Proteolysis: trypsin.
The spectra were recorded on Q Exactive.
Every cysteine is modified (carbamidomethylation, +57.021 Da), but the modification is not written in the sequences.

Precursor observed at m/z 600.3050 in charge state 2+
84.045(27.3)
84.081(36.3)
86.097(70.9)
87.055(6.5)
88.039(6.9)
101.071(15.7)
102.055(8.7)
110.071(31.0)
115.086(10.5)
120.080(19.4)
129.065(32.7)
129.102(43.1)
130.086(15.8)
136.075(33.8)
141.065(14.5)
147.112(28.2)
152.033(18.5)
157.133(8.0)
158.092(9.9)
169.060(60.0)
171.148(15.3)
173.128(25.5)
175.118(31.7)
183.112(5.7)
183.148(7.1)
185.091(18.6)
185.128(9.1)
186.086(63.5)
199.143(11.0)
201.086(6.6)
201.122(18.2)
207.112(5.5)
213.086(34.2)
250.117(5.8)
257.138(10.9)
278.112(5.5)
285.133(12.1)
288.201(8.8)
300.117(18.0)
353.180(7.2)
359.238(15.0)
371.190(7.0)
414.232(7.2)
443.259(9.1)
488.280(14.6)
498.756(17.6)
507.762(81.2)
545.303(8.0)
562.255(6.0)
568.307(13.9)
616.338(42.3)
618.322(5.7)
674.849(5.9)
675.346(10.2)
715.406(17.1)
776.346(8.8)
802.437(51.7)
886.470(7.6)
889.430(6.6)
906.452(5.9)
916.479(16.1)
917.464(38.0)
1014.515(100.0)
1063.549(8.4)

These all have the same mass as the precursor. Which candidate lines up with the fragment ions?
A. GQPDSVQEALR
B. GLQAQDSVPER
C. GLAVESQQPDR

A

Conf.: very strong, 99%
Fragment ions: y1 175.118, y2 288.201, y3 359.238, y4 488.280, y5 616.338, y6 715.406, y7 802.437, y8 917.464, y9 1014.515, y9^2+ 507.762, b2 186.086, y9-18^2+ 498.756, b2-17 169.060, a2 158.092, internal-AL-28 157.133, internal-PD-28 185.091, internal-AL 185.128, internal-EA 201.086, internal-PD 213.086, internal-PDS 300.117, imm E-18 84.045, imm L/I 86.097, imm D 88.039, imm Q 101.071, imm E 102.055